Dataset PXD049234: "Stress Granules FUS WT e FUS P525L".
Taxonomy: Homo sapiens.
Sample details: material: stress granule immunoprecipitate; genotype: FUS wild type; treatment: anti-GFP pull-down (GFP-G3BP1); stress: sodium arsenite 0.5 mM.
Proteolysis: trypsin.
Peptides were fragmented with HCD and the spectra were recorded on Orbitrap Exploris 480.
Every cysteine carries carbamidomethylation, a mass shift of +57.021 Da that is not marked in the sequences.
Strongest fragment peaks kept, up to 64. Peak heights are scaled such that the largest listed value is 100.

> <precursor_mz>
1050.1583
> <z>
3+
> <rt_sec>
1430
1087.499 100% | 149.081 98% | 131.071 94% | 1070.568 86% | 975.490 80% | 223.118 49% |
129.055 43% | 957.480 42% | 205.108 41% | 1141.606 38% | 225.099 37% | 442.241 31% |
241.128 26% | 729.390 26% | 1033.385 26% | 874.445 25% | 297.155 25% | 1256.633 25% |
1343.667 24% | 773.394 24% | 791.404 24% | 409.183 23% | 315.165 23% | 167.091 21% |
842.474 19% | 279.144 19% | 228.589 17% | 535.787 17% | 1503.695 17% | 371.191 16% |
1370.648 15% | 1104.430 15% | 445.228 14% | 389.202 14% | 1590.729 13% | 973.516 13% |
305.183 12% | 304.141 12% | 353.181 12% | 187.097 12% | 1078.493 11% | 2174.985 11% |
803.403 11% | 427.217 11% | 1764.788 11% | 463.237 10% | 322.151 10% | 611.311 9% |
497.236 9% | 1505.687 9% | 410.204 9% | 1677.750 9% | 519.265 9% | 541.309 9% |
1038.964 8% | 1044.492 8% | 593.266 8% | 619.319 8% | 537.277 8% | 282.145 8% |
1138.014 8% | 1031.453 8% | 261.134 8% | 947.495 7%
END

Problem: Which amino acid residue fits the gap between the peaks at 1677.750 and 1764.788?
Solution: Taking the difference yields 87.038, in agreement with serine (S), residue mass 87.032.

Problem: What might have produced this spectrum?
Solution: SPHSPSPIATPPSQSSSCSDAPMLSTVHSAK (99%)

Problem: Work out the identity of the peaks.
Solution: internal HS = 225.099, internal PSP = 282.145, b3-H2O = 304.141, y3 = 305.183, b3 = 322.151, b4 = 409.183, internal PPSQ = 410.204, y4 = 442.241, internal PPSQS = 497.236, y10(2+) = 535.787, y5 = 541.309, b6 = 593.266, y7 = 729.390, b8 = 803.403, y8 = 842.474, b9 = 874.445, a10 = 947.495, b10-H2O = 957.480, y9 = 973.516, b10 = 975.490, b21-NH3(2+) = 1031.453, y20(2+) = 1038.964, parent-NH3(3+) = 1044.492, y10 = 1070.568, y21-H2O(2+) = 1078.493, y21(2+) = 1087.499, y22(2+) = 1138.014, y11 = 1141.606, b13 = 1256.633, y13 = 1343.667, y27(2+) = 1370.648, y14 = 1503.695, y15 = 1590.729, y16 = 1677.750, y17 = 1764.788

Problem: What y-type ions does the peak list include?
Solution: y3, y4, y5, y7, y8, y9, y10, y11, y13, y14, y15, y16, y17, y20, y21, y22 and y27.

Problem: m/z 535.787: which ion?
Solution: You are looking at y10(2+) at m/z 535.787, which corresponds to the last 10 residues (PMLSTVHSAK), charge 2+.